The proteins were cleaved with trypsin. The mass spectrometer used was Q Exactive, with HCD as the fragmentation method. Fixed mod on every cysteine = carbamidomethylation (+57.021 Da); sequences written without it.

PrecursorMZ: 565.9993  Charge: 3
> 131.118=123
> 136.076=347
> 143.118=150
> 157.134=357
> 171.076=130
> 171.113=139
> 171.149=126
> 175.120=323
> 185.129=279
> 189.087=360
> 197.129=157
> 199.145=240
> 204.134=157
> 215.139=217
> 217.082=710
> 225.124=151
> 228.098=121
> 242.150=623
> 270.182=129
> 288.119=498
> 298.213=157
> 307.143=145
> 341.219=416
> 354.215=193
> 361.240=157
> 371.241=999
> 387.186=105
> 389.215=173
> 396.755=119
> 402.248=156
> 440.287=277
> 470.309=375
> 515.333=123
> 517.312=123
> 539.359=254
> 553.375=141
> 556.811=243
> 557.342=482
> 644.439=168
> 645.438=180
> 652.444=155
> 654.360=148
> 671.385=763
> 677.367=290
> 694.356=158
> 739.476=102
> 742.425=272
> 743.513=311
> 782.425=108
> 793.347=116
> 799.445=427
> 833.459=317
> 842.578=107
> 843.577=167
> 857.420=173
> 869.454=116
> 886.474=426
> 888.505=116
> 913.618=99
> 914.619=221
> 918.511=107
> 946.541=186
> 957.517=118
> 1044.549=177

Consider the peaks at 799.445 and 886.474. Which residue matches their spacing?
Subtraction gives 87.029, which matches the residue mass of serine (S) (87.032).

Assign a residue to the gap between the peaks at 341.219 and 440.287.
The match is valine (V): gap 99.068, residue mass 99.068.

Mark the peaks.
171.149 → VV-CO internal
175.120 → y1
197.129 → VP internal
199.145 → VV internal
225.124 → b2-NH3
242.150 → b2
298.213 → VVV internal
341.219 → b3
354.215 → y3-NH3
371.241 → y3
440.287 → b4
470.309 → y4
539.359 → b5
557.342 → y5
652.444 → b6
654.360 → y6-NH3
671.385 → y6
739.476 → b7
742.425 → y7
782.425 → y8-NH3
799.445 → y8
869.454 → y9-NH3
886.474 → y9
957.517 → y10
1044.549 → y11

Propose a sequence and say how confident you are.
IQVVVLSASGANSVPVR 0.99

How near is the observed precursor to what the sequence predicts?
The calculated m/z comes out at 565.9966, for an error of +4.8 ppm.

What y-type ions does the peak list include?
y1, y3, y4, y5, y6, y7, y8, y9, y10 and y11.

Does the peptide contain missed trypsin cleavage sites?
The peptide contains none.